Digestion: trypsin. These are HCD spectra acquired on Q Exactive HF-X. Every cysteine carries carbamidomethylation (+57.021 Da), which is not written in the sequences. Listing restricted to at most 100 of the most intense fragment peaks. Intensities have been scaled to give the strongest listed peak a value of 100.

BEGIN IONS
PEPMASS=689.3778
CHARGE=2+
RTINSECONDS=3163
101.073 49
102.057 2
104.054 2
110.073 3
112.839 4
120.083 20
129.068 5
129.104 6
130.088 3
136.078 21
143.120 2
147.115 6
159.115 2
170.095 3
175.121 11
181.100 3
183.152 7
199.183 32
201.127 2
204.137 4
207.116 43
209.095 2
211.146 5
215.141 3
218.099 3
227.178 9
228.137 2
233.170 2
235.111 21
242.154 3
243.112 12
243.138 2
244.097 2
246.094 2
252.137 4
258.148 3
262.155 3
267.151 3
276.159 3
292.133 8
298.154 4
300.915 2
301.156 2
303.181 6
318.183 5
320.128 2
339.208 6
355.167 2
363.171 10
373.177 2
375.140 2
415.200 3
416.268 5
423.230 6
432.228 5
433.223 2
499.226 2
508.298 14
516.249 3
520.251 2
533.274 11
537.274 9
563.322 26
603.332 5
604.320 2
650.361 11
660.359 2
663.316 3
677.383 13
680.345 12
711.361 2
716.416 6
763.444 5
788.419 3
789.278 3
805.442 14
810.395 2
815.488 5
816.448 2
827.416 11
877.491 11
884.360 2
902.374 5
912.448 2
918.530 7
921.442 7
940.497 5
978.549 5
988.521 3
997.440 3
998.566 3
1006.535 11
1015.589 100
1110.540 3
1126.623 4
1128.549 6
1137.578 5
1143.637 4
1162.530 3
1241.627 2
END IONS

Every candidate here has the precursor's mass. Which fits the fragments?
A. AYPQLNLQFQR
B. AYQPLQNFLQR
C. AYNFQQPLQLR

Answer: B

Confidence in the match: 0.99
Fragment matches: imm(Q) = 101.073; imm(F) = 120.083; imm(Y) = 136.078; y1 = 175.121; a2 = 207.116; b2 = 235.111; y2 = 303.181; int(QPL) = 339.208; b3 = 363.171; y3 = 416.268; y8++ = 508.298; y5-NH3 = 660.359; y5 = 677.383; y6-NH3 = 788.419; y6 = 805.442; y7 = 918.530; y8-NH3 = 998.566; y8 = 1015.589; y9-NH3 = 1126.623; y9 = 1143.637
Further peaks fit a co-eluting peptide: GANMENILNFEK (2+, m/z 690.35): b2 = 129.068; y1 = 147.115; b3 = 243.112; y2 = 276.159; y3 = 423.230; y4 = 537.274; y5 = 650.361; y6 = 763.444; y7 = 877.491; y8 = 1006.535; y9 = 1137.578